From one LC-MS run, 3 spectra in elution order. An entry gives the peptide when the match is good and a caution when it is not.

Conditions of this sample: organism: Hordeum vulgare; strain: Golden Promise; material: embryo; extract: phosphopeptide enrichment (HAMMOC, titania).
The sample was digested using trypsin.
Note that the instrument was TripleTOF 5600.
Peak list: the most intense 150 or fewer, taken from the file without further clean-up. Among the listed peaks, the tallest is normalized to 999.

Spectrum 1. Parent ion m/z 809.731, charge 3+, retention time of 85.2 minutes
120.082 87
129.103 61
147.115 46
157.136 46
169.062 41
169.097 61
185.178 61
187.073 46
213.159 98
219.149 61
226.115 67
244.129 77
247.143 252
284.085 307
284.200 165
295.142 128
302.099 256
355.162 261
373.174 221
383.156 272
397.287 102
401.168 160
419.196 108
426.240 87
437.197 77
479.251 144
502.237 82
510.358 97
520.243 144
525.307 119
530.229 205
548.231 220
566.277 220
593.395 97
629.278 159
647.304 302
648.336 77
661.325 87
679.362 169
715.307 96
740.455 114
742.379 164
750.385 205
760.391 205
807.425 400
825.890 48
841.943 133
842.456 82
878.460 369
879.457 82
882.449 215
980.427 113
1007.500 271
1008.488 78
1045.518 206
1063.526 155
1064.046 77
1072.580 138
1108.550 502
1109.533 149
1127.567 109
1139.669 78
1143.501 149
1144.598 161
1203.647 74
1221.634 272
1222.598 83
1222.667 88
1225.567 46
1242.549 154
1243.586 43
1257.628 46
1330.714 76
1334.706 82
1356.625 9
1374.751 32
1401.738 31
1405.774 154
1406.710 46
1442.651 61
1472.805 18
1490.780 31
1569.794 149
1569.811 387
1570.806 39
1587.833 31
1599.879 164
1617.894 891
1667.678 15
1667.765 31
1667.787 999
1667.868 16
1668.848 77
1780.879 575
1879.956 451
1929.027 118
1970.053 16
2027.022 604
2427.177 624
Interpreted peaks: 147.115 = y1 | 980.427 = y8 | 1143.501 = y9 | 1242.549 = y10 | 1442.651 = y12 | 1667.787 = y15 | 1780.879 = y16 | 1879.956 = y17 | 2027.022 = y18 | 1063.526 = y19^2 | 187.073 = b2 | 302.099 = b3 | 401.168 = b4 | 548.231 = b5 | 647.304 = b6 | 760.391 = b7 | 129.103 = y1-18 | 882.449 = y8-98 | 1045.518 = y9-98 | 1144.598 = y10-98 | 1401.738 = y13-98 | 1569.811 = y15-98 | 825.890 = y15-17^2 | 841.943 = y16-98^2 | 1929.027 = y18-98 | 169.062 = b2-18 | 284.085 = b3-18 | 383.156 = b4-18 | 530.229 = b5-18 | 742.379 = b7-18 | 1587.833 = b16-18 | 373.174 = a4 | 520.243 = a5 | 2427.177 = p | 169.097 = int PA | 219.149 = int VF-28 | 247.143 = int VF | 419.196 = int GDVF | 525.307 = int PAGSIV | 120.082 = immonium F | 1570.806 = y15-98+i
Matches:
1) EGDVFVIPAGSIVYSANTHRS(+79.97)K - low, 55%
2) EGDVFVIPAGSIVYSANT(+79.97)HRSK - very low, 25%
3) EGDVFVIPAGSIVYS(+79.97)ANTHRSK - very low, 20%
Looks chimeric with: LVALLTEAGAISGSTSK [z=2] - 213.159 = b2 | 284.200 = b3 | 566.277 = y6 | 679.362 = y7 | 740.455 = b7 | 807.425 = y9 | 878.460 = y10 | 1007.500 = y11 | 1108.550 = y12 | 1139.669 = b12 | 1221.634 = y13

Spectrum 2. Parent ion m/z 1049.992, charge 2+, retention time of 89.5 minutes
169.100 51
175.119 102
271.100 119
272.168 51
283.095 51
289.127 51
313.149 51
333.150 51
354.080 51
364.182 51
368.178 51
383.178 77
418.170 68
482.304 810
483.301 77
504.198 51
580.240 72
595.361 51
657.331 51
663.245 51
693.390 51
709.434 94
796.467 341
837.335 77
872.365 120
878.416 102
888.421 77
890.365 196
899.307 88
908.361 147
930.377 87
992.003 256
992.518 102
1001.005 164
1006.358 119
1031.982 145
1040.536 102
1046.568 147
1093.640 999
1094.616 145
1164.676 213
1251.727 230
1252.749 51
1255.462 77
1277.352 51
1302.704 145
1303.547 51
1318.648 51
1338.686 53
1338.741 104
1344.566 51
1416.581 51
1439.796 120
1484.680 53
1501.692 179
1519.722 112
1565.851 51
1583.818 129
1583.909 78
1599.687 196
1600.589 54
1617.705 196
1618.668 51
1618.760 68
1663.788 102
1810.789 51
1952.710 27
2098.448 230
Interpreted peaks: 175.119 = y1 | 482.304 = y4 | 709.434 = y6 | 796.467 = y7 | 1093.640 = y10 | 1164.676 = y11 | 1251.727 = y12 | 1338.741 = y13 | 1439.796 = y14 | 1583.818 = y16 | 1006.358 = b10 | 1303.547 = b13 | 1617.705 = b16 | 1565.851 = y16-18 | 271.100 = b3-98 | 418.170 = b4-98 | 837.335 = b9-98 | 908.361 = b10-98 | 1519.722 = b16-98 | 1599.687 = b16-18 | 1001.005 = p-98^2
Matches:
1) NS(+79.97)SFGSTSSAPSLSNLPPIR - low, 40%
2) NSS(+79.97)FGSTSSAPSLSNLPPIR - very low, 30%
3) NSSFGS(+79.97)TSSAPSLSNLPPIR - very low, 15%
4) NSSFGST(+79.97)SSAPSLSNLPPIR - very low, 5%

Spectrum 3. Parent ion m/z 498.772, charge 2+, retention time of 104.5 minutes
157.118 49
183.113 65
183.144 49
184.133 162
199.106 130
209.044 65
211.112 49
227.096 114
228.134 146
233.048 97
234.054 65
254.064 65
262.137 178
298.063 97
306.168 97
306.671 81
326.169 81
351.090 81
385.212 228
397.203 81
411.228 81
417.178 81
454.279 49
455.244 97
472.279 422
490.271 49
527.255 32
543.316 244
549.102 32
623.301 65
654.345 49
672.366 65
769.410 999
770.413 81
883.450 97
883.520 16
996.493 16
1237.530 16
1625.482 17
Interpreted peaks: 262.137 = y2 | 472.279 = y4 | 543.316 = y5 | 672.366 = y6 | 769.410 = y7 | 385.212 = y7^2 | 883.450 = y8 | 228.134 = b2 | 455.244 = y4-17 | 654.345 = y6-18 | 211.112 = b2-17 | 326.169 = int PLD | 411.228 = int EAPL | 623.301 = int PEAPLD | 770.413 = y7+i
Matches:
1) INPEAPLDK - very high, 99%
Elemental formula: C44H73N11O15; Share of listed intensity explained: 64%; Bond coverage: 6 of 8; Order taken from the database: P6-L7, D8-K9